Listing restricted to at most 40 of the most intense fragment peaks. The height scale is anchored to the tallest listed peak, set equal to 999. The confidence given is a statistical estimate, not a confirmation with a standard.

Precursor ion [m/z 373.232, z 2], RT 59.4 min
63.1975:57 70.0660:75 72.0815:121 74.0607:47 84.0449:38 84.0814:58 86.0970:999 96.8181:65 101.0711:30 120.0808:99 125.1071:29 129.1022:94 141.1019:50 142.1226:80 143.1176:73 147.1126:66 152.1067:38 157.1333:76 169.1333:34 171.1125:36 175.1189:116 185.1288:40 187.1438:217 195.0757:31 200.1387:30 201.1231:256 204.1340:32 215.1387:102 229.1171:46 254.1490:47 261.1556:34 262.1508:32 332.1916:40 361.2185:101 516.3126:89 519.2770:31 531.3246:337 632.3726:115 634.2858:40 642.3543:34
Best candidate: LTGIVSR, leaning; ITGIVSR, doubtful
Observed mass: 744.449 Da
What each peak is under the best match: 72.0815 (immonium V) | 74.0607 (immonium T) | 86.0970 (immonium L/I) | 143.1176 (GI-CO internal) | 171.1125 (GI internal) | 175.1189 (y(1)) | 187.1438 (a(2)) | 215.1387 (b(2)) | 254.1490 (b(3)-H2O) | 262.1508 (y(2)) | 361.2185 (y(3)) | 531.3246 (y(5)) | 632.3726 (y(6))

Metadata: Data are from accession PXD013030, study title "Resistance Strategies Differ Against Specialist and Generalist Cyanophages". Experimental condition: organism: Synechococcus; treatment: cyanophage infection. Cleaved with trypsin. The measurements used Q Exactive as the mass spectrometer and HCD for fragmentation.